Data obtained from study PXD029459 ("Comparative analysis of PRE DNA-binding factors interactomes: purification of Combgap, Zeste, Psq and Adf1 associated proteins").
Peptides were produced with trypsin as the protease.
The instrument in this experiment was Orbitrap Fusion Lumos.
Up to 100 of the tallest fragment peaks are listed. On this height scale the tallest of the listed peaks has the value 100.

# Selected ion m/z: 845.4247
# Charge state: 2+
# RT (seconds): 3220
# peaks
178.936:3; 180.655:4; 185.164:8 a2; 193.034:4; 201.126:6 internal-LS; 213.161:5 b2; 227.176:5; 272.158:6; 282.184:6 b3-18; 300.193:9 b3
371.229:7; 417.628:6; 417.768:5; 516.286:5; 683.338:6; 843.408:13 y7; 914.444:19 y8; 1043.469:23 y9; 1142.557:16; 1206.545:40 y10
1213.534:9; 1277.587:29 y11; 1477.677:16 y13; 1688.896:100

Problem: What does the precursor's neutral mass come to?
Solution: 1688.835 Da. Working: subtract the proton mass 1.00728 from the m/z, then multiply by 2.

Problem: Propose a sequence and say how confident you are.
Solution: VLSLAYEAYDSM[+15.9949]ALK
Confidence in the match: near certain, 99%

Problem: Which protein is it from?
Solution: Molybdopterin synthase catalytic subunit (Mocs2B, Q9VBX2), residues 44 to 58.

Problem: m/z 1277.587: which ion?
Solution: m/z 1277.587 is y11: the last 11 residues (AYEAYDSMALK), charge 1+.

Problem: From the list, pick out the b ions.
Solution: b2 and b3.

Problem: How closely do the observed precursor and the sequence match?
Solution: By calculation the m/z is 845.4238, which means an error of +1.0 ppm.